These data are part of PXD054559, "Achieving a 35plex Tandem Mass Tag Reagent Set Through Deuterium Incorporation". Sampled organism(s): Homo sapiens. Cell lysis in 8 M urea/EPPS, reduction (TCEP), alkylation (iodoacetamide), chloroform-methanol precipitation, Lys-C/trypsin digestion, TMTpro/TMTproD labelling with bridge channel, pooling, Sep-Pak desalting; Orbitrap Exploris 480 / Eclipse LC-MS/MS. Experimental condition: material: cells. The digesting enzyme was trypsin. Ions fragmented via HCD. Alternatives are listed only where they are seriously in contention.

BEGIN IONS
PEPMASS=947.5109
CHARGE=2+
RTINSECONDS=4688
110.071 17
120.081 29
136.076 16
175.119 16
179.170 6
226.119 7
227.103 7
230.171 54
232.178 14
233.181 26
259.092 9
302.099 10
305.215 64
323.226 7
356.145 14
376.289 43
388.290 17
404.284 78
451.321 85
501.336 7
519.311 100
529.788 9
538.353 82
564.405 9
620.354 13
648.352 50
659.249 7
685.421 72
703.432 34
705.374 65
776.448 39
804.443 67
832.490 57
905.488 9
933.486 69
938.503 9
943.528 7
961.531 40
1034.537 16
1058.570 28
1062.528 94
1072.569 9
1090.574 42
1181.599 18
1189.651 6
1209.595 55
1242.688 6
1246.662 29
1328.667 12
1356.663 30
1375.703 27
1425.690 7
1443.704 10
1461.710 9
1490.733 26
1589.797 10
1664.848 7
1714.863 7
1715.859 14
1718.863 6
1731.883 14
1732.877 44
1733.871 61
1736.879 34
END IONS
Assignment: [TMTpro]-VDEGVEEFFSK[TMTpro] (near certain)
PTMs: a TMTpro tag on the N-terminus and a TMTpro tag on K11; Formula: C74[13C]14H134N14[15N]4O27; Calculated monoisotopic mass: 1893.0017 Da; Explained intensity: 73%; Protein: Capping protein, Arp2/3 and myosin-I linker protein 2 (CARMIL2, Q6F5E8); Organism: Homo sapiens; Observed mass: 1893.007 Da; Order not shown by the fragments: none
Marked peaks:
| m/z | ion |
|---|---|
| 451.321 | y1 |
| 538.353 | y2 |
| 685.421 | y3 |
| 832.490 | y4 |
| 961.531 | y5 |
| 1090.574 | y6 |
| 1189.651 | y7 |
| 1246.662 | y8 |
| 1375.703 | y9 |
| 1490.733 | y10 |
| 404.284 | b1 |
| 519.311 | b2 |
| 648.352 | b3 |
| 705.374 | b4 |
| 804.443 | b5 |
| 933.486 | b6 |
| 1062.528 | b7 |
| 1209.595 | b8 |
| 1356.663 | b9 |
| 1443.704 | b10 |
| 943.528 | y5-H2O |
| 1072.569 | y6-H2O |
| 1425.690 | b10-H2O |
| 376.289 | a1 |
| 620.354 | a3 |
| 776.448 | a5 |
| 905.488 | a6 |
| 1034.537 | a7 |
| 1181.599 | a8 |
| 1328.667 | a9 |
| 938.503 | prec-H2O^2 |
| 259.092 | int(EE) |
| 302.099 | int(DEG) |
| 120.081 | imm(F) |
| 305.215 | tag ion |